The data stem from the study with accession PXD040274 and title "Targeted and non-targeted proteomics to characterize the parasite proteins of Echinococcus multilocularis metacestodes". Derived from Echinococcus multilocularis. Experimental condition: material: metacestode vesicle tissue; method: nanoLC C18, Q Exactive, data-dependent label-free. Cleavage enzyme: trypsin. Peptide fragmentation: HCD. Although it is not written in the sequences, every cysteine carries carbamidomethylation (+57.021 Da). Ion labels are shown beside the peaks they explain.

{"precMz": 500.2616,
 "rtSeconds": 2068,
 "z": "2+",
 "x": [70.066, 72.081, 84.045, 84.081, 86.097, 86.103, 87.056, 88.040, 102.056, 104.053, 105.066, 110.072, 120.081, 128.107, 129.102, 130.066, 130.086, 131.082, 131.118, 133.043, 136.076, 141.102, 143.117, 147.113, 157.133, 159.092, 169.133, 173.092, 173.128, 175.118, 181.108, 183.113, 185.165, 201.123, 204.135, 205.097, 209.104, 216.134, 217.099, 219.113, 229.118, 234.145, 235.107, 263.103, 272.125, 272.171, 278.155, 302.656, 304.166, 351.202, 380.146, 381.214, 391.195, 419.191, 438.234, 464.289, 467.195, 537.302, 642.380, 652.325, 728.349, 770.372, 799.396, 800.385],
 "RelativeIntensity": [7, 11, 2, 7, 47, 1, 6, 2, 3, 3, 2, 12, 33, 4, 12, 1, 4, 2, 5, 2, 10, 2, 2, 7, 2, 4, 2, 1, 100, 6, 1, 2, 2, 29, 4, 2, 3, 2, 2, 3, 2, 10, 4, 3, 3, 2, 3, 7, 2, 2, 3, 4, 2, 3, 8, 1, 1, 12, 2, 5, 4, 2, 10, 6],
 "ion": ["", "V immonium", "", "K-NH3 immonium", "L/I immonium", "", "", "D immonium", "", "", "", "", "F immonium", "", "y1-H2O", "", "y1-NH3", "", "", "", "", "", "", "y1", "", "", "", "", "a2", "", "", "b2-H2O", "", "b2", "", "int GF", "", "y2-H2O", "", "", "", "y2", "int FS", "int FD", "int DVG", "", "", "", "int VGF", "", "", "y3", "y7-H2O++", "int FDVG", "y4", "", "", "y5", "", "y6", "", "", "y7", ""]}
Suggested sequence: SIFDVGFSK (0.99)
Chemical formula: C47H70N10O14
Calculated monoisotopic mass: 998.5073 Da
Bonds covered: 7 of 8
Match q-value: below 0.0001
Species: Echinococcus multilocularis
Measured neutral mass: 998.509 Da
Order not shown by the fragments: S1-I2